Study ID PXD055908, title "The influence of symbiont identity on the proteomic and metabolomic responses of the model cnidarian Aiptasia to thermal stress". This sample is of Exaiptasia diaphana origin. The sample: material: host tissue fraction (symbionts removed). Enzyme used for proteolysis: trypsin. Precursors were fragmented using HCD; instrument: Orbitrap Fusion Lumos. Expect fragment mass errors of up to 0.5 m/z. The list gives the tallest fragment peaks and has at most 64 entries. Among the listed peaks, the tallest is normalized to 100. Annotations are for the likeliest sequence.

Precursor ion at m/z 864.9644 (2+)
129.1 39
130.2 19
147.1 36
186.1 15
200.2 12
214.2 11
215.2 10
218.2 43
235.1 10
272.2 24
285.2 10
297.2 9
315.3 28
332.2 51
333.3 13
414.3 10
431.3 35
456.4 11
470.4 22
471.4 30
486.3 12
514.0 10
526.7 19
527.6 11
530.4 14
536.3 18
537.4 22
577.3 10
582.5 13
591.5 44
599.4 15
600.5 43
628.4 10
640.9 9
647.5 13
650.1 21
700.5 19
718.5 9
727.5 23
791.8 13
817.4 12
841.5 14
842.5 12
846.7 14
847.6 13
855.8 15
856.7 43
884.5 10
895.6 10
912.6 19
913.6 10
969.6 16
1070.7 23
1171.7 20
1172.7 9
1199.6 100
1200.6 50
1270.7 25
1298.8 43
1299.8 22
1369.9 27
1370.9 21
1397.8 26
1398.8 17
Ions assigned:
y1	147.1
y2	218.2
y3	332.2
y4	431.3
y5	530.4
y8	817.4
y13++	700.5
b2	215.2
b4	486.3
b5	599.4
b6	727.5
b7	841.5
b8	912.6
b9	969.6
b10	1070.7
b11	1199.6
b11++	600.5
b12	1298.8
b13	1397.8
y1-H2O	129.1
y2-H2O	200.2
y3-NH3	315.3
y4-NH3	414.3
b8-NH3	895.6
a8	884.5
a12	1270.7
b8 isotope	913.6
b11 isotope	1200.6
b12 isotope	1299.8
b13 isotope	1398.8
Candidate sequences:
1) LTDRIQNAGTEVVNAK (0.99)
Elemental formula: C72H125N23O26; Monoisotopic mass: 1727.9166 Da; Bond coverage: 14 of 15; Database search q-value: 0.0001; From protein: Malate dehydrogenase (A0A913X2K8); Species: Exaiptasia diaphana; Neutral mass: 1727.914 Da